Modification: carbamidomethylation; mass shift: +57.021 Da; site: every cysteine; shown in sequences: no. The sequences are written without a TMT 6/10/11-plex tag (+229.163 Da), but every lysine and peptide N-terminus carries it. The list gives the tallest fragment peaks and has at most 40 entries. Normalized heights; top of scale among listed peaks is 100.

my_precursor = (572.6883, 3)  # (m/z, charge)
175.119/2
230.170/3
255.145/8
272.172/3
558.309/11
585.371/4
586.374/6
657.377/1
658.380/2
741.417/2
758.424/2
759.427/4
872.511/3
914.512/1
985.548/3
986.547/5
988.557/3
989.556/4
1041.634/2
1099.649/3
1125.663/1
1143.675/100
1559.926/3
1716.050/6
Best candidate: LKEPDIEGK (60%) or TLSALLTGRAARTR (5%) or other (35%)
Precursor neutral mass: 1715.043 Da
Ion assignments for the first candidate:
* 230.170 = intact tag
* 1041.634 = b(5)+
* 1716.050 = p+

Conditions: The origin of the sample is Homo sapiens. Conditions of this sample: material: esophageal biopsy; multiplexed: Barrett's esophagus, paired adjacent normal and non-Barrett's control biopsies. Proteins were digested with trypsin. Instrument for these spectra: Q Exactive HF-X. Multiply charged fragments may be listed at their singly charged m/z, since the data were charge-deconvoluted.